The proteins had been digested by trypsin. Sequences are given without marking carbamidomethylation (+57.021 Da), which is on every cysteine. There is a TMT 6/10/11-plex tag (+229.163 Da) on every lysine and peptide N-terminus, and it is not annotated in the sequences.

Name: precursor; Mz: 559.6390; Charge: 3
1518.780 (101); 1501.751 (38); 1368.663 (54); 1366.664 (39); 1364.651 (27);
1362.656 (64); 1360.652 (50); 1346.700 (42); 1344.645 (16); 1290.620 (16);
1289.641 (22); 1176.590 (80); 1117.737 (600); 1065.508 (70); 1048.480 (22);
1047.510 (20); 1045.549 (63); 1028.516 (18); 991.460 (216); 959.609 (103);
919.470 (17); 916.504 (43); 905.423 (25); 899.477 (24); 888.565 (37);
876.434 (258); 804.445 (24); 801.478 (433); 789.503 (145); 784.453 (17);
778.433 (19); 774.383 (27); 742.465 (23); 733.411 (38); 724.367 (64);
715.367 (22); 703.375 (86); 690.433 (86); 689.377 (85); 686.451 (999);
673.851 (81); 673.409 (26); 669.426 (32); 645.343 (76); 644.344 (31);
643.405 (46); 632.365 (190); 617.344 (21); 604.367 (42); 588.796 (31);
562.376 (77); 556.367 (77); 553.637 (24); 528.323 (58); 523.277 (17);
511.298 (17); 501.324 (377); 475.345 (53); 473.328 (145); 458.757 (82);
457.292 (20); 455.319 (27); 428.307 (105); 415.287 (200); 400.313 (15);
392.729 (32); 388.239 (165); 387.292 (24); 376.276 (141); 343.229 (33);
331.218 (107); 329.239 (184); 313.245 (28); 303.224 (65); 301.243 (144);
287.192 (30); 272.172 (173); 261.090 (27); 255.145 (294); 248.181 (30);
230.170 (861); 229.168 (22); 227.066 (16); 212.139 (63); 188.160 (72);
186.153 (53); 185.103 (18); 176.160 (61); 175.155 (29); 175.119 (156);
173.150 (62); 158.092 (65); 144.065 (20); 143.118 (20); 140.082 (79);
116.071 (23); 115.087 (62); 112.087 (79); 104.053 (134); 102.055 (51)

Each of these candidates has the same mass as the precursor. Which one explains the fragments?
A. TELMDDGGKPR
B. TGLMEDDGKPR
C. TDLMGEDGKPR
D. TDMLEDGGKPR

Candidate B, TGLMEDDGKPR.

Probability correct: 99%
Marked peaks:
m/z 102.055: imm(E)
m/z 104.053: imm(M)
m/z 112.087: imm(R-NH3)
m/z 158.092: y1-NH3
m/z 175.119: y1
m/z 230.170: whole tag
m/z 255.145: y2-NH3
m/z 261.090: internal ME
m/z 272.172: y2
m/z 303.224: a1
m/z 331.218: b1
m/z 387.292: internal GK-CO
m/z 388.239: b2
m/z 392.729: y5-NH3^2+
m/z 415.287: internal GK
m/z 455.319: internal KP
m/z 458.757: y6^2+
m/z 473.328: a3
m/z 501.324: b3
m/z 523.277: y7^2+
m/z 553.637: precursor-H2O^3+
m/z 588.796: y8^2+
m/z 604.367: a4
m/z 632.365: b4
m/z 645.343: y9^2+
m/z 669.426: y4-NH3
m/z 673.851: y10^2+
m/z 686.451: y4
m/z 703.375: b9^2+
m/z 784.453: y5-NH3
m/z 801.478: y5
m/z 876.434: b6
m/z 899.477: y6-NH3
m/z 916.504: y6
m/z 991.460: b7
m/z 1028.516: y7-NH3
m/z 1045.549: y7
m/z 1048.480: b8
m/z 1176.590: y8
m/z 1346.700: y10